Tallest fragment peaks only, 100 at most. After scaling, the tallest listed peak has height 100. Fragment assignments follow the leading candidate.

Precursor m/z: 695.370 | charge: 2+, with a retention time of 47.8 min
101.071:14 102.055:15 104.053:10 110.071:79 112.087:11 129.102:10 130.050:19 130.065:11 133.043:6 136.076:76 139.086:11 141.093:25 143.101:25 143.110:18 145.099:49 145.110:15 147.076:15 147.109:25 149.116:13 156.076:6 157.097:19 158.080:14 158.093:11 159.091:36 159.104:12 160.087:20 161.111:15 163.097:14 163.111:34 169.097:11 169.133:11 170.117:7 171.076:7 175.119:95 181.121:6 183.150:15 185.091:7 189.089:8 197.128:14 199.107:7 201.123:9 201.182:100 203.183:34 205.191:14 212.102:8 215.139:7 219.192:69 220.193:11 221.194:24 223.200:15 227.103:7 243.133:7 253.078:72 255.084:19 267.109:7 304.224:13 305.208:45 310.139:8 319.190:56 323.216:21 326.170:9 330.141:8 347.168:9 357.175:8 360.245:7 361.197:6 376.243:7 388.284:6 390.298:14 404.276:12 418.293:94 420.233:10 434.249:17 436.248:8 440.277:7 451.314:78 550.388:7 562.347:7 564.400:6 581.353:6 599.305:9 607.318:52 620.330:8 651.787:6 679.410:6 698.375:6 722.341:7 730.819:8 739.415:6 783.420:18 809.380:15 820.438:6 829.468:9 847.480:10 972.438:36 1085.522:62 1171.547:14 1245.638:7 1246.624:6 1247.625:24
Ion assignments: 175.119 y1, 347.168 y3, 607.318 y5, 722.341 y6, 809.380 y7, 972.438 y8, 418.293 b1, 581.353 b2, 783.420 b4, 158.093 y1-17, 330.141 y3-17, 390.298 a1, 112.087 imm. R-17, 136.076 imm. Y
Sequence: [iTRAQ8plex]-LYSDFLGDR
Confidence: very strong, 99%
Modifications: an iTRAQ 8-plex tag on the N-terminus | Calculated monoisotopic mass: 1388.7243 Da | Explained intensity: 23% | Bond coverage: 6 of 8 | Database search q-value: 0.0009 | Protein: Glutathione S-transferase (C7M84_002351, A0A423TR82) | Residues: 592-600 | Measured neutral mass: 1388.725 Da | Order taken from the database: F5-L6, G7-D8

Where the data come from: Sample species: Penaeus vannamei. The sample: material: hepatopancreas; treatment: white spot syndrome virus infection; time: 12 h post infection. Cleaved with trypsin. Run on Q Exactive HF.